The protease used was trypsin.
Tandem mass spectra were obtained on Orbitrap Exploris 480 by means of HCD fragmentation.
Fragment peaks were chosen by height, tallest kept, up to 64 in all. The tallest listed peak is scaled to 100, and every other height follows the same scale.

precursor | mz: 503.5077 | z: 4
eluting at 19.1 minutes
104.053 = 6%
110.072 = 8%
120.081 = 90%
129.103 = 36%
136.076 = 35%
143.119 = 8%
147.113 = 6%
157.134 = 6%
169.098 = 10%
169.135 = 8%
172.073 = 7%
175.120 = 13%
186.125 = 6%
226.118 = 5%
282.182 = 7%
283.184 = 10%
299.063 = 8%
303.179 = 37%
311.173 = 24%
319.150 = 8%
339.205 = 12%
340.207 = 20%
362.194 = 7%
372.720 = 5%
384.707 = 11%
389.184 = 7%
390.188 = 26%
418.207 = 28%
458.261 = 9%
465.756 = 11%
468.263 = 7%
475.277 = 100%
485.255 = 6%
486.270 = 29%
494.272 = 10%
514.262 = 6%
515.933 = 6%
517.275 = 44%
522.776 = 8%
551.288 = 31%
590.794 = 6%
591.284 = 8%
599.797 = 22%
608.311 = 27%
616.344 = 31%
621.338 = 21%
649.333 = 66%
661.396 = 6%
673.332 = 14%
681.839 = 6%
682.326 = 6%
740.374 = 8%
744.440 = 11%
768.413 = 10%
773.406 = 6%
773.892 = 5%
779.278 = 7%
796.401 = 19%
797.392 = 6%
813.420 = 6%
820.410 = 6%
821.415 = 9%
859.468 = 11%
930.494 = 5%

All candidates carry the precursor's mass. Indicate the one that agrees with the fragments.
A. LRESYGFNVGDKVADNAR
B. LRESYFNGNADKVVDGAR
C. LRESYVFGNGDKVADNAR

Candidate B. For the b and y ions, the match counts are 5 for A, 16 for B and 4 for C.

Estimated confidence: 99%
Assignments: 120.081: immonium F; 649.333: b5; 517.275: y5; 303.179: y3; 136.076: immonium Y; 616.344: y6; 551.288: y11++; 486.270: b4; 418.207: y4; 608.311: y12++; 390.188: b6-NH3++; 599.797: y12-NH3++; 621.338: a5; 796.401: b6; 673.332: y13-NH3++; 175.120: y1; 465.756: y9++; 744.440: y7; 859.468: y8; 768.413: a6; 522.776: y10++; 172.073: NG internal; 468.263: b4-H2O; 514.262: y10-NH3++; 681.839: y13++; 372.720: y7++